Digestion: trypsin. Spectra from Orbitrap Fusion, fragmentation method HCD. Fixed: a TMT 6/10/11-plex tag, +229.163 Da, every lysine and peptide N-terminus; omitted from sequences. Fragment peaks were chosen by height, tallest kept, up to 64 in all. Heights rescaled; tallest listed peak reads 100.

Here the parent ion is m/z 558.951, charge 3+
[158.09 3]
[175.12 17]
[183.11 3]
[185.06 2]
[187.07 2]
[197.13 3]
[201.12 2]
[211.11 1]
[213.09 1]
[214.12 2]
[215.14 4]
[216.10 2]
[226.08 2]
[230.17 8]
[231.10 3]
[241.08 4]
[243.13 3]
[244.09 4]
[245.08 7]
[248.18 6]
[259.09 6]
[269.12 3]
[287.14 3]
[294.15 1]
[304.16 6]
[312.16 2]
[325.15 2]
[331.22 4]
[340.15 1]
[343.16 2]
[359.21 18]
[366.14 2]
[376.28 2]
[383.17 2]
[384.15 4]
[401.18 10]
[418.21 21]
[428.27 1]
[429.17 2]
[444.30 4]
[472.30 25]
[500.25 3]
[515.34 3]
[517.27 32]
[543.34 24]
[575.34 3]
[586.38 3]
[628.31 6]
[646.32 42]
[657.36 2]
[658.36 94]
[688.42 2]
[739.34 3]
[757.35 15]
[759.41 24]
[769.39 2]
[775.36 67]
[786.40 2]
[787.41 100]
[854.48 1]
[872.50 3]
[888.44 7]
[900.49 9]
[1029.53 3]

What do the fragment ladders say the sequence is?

The precursor has m/z 558.951 and charge 3+, which gives a neutral mass of 1673.831 Da.

Take water plus a proton (19.018) as the start and read the y series from the C-terminus:
y1 175.12: +156.10 = R
y2 304.16: +129.04 = E
y3 418.21: +114.05 = N
y4 517.27: +99.06 = V
y5 646.32: +129.05 = E
y6 775.36: +129.04 = E
y7 888.44: +113.08 = L/I
Remaining mass between the last y ion and MH+: 786.40 = an open gap

Start at 1.007 (a proton) and follow the b series from the N-terminus:
b1 359.21: +358.20 = E with the terminal +229.16
b2 472.30: +113.09 = L/I
b3 543.34: +71.04 = A
b4 658.36: +115.02 = D
b5 787.41: +129.05 = E
b6 900.49: +113.08 = L/I
b7 1029.53: +129.04 = E

Spectrum assigned to ELADEIEEVNER (calc. 1673.831 Da). The ladders do not distinguish L from I.

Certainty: near certain, 99%
Peak annotations:
* 158.09 = y1-NH3
* 175.12 = y1
* 187.07 = internal AD
* 214.12 = internal VN
* 215.14 = internal EI-CO
* 216.10 = internal NE-CO
* 226.08 = internal NE-H2O
* 230.17 = whole tag
* 231.10 = internal EE-CO
* 241.08 = internal EE-H2O
* 243.13 = internal EI
* 244.09 = internal NE
* 245.08 = internal DE
* 259.09 = internal EE
* 287.14 = y2-NH3
* 304.16 = y2
* 325.15 = internal EVN-H2O
* 331.22 = a1
* 343.16 = internal EVN
* 359.21 = b1
* 401.18 = y3-NH3
* 418.21 = y3
* 444.30 = a2
* 472.30 = b2
* 500.25 = y4-NH3
* 515.34 = a3
* 517.27 = y4
* 543.34 = b3
* 628.31 = y5-H2O
* 646.32 = y5
* 658.36 = b4
* 757.35 = y6-H2O
* 759.41 = a5
* 769.39 = b5-H2O
* 775.36 = y6
* 787.41 = b5
* 872.50 = a6
* 888.44 = y7
* 900.49 = b6
* 1029.53 = b7